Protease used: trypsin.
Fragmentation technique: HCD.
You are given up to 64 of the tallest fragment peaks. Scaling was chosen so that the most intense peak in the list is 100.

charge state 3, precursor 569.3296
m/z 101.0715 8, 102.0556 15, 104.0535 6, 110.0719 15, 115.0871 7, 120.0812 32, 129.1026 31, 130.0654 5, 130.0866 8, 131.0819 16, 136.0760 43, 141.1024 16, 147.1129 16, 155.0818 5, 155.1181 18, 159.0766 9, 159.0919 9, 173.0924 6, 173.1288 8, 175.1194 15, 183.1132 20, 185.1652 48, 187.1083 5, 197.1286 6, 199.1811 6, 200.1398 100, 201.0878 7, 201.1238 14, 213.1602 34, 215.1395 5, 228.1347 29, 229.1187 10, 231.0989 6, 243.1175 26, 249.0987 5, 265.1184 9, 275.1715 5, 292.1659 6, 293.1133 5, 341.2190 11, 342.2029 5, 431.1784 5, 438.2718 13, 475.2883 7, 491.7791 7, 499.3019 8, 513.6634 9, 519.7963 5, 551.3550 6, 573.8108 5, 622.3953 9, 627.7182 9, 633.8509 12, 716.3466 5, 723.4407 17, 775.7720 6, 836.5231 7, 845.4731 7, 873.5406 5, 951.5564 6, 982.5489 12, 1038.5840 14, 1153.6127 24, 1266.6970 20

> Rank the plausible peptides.
NIIVLDSDITAIYKK (confidence 0.99)

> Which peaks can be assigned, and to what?
129.1026 [y1-18], 130.0866 [y1-17], 136.0760 [Imm-Y], 147.1129 [y1], 200.1398 [a2], 228.1347 [b2], 341.2190 [b3], 431.1784 [internal LDSD], 438.2718 [y3], 519.7963 [y9^2], 551.3550 [y4], 622.3953 [y5], 633.8509 [y11^2], 723.4407 [y6], 836.5231 [y7], 951.5564 [y8], 1038.5840 [y9], 1153.6127 [y10], 1266.6970 [y11]